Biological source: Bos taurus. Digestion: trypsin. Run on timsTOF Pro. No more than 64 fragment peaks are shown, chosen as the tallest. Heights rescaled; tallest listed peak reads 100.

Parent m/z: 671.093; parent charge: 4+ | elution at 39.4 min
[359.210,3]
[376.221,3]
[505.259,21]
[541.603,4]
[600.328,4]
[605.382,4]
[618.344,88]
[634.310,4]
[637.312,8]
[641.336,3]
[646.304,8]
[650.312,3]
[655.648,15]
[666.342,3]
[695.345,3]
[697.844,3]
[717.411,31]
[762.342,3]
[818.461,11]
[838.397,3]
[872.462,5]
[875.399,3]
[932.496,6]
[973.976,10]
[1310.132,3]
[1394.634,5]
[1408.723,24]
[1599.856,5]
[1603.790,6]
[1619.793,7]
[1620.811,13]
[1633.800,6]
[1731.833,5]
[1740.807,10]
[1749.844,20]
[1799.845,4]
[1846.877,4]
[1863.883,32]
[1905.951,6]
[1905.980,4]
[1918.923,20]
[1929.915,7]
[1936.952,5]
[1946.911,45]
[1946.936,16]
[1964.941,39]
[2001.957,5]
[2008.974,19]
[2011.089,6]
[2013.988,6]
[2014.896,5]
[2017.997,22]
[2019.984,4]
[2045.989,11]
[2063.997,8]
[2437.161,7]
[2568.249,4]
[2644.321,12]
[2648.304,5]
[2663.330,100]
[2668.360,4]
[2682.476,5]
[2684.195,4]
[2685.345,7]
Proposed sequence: IIQHLM(ox)DKLGDQPDENTVIEAASK (very likely)
PTMs: oxidation on M6
Calculated monoisotopic mass: 2680.3378 Da
Cleavages seen: 11 of 23
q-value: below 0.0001
Interpreted peaks:
376.221 y4
505.259 y5
618.344 y6
717.411 y7
359.210 y7 2+
818.461 y8
932.496 y9
637.312 y12 2+
1929.915 y18
2568.249 y23
605.382 b5
1408.723 b12
1620.811 b14
1749.844 b15
1863.883 b16
1964.941 b17
655.648 b17 3+
2063.997 b18
600.328 y6-H2O
2437.161 y22-H2O
1603.790 b14-NH3
1731.833 b15-H2O
1846.877 b16-NH3
1946.936 b17-H2O
973.976 b17-H2O 2+
2045.989 b18-H2O